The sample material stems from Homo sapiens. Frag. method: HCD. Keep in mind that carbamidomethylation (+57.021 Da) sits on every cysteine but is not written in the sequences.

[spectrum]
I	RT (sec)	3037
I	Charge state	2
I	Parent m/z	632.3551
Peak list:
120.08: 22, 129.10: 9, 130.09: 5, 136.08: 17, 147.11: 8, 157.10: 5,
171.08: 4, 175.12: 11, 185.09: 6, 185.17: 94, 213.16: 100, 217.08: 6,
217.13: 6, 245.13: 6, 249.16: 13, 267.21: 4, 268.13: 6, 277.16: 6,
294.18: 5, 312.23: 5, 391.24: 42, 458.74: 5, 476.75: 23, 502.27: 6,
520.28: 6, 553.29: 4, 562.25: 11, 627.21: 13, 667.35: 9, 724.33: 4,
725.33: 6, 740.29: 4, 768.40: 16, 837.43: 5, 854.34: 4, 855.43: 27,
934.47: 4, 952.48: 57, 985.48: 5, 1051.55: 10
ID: LVVPSTFEPFK [high, 99%]
PTMs: none
Calculated mass: 1262.6911 Da
Mass error: +3.6 ppm
Explained intensity: 81%
Organism: Homo sapiens
Neutral mass: 1262.696 Da
Fragment matches:
| m/z | ion |
|---|---|
| 213.16 | b2 |
| 185.17 | a2 |
| 952.48 | y8 |
| 391.24 | y3 |
| 855.43 | y7 |
| 476.75 | y8^2+ |
| 120.08 | immonium F |
| 768.40 | y6 |
| 562.25 | internal-PSTFE |
| 1051.55 | y9 |
| 667.35 | y5 |
| 129.10 | y1-18 |
| 147.11 | y1 |
| 277.16 | y2-17 |
| 217.13 | internal-PF-28 |
| 245.13 | internal-PF |
| 185.09 | internal-PS |
| 502.27 | y4-18 |
| 520.28 | y4 |
| 130.09 | y1-17 |
| 157.10 | internal-PS-28 |
| 294.18 | y2 |
| 312.23 | b3 |
| 934.47 | y8-18 |